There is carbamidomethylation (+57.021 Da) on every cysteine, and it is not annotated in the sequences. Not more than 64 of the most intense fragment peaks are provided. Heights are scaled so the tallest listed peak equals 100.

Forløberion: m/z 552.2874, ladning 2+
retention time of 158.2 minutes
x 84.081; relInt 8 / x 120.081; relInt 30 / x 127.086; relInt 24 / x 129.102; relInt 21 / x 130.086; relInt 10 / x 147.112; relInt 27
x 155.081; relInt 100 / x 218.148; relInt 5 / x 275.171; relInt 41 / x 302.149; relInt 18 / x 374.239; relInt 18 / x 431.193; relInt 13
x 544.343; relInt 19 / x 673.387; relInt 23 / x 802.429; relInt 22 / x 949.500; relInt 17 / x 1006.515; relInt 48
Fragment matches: 84.08 imm K-NH3; 120.08 imm F; 127.09 a2; 129.10 y1-H2O; 130.09 y1-NH3; 147.11 y1; 155.08 b2; 218.15 y2; 275.17 y3; 302.15 b3; 374.24 y4; 431.19 b4; 544.34 y6; 673.39 y7; 802.43 y8; 949.50 y9; 1006.52 y10
Candidate: PGFEEGLVGAK
Estimated confidence: 99%
Mods: none
Monoisotopic mass: 1102.5659 Da
Precursor error: -5.1 ppm
Bond coverage: 9 of 10
Organism: Pseudomonas putida
Measured neutral mass: 1102.560 Da
Residues whose order the peaks leave open: G6-L7

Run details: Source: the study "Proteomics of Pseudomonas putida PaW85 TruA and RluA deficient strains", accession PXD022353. The sample analysed here came from Pseudomonas putida KT2440. Experimental condition: strain: PaW85 (KT2440 isogenic); material: whole cells; genotype: rluA deletion; medium: M9 glucose + casamino acids; time: mid-log phase. Proteins were proteolysed with trypsin. Data were collected on LTQ Orbitrap XL.